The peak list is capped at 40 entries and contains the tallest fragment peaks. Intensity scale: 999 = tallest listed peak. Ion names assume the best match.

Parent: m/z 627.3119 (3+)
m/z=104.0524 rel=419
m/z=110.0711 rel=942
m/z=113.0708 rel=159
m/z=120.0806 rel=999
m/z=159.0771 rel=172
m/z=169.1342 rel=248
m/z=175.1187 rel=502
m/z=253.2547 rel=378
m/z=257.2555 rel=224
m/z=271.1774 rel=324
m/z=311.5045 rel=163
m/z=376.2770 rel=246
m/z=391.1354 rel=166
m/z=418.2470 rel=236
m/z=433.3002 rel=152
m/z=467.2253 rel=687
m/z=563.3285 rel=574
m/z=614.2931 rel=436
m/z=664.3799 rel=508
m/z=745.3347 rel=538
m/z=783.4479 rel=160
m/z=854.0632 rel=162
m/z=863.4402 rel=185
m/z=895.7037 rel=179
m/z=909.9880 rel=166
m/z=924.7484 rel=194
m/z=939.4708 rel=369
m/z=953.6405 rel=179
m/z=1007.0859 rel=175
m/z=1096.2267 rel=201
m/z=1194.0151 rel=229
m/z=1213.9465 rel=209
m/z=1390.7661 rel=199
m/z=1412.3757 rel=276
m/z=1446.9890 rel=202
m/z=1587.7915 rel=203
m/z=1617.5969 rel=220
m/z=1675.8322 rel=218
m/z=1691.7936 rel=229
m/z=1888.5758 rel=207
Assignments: 104.05 is imm M | 110.07 is imm H | 120.08 is imm F | 159.08 is internal TG | 175.12 is y1 | 271.18 is y2-NH3 | 418.25 is y3-NH3 | 467.23 is b4 | 563.33 is y5 | 614.29 is b5 | 664.38 is y6 | 745.33 is b6 | 939.47 is y9
Plausible peptides:
1. TDIHFMPVSGMTGAFLR, 0.90
Elemental formula: C84H130N22O23S2 | Monoisotopic mass: 1878.9121 Da | Error: +1.0 ppm | Cleavages seen: 7 of 16 | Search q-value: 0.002 | Source protein: Peptide chain release factor subunit 3 (MGAL_10B041254, A0A8B6GPZ6) | Location: 339-355 | Protein's organism: Mytilus galloprovincialis | Observed mass: 1878.914 Da | Order taken from the database: T1-H4, P7-V8, S9-M11, G13-L16

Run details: The material is from Mytilus galloprovincialis. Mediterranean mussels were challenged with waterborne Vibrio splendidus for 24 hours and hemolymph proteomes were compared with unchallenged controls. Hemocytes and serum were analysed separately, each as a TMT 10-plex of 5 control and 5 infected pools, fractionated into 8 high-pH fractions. Sample conditions: run type: fraction series; material: hemocytes; tmt mix: 5 control and 5 Vibrio splendidus infected pools; fraction: high pH fraction 6. Enzyme used for proteolysis: trypsin. The spectra were recorded on LTQ Orbitrap Elite.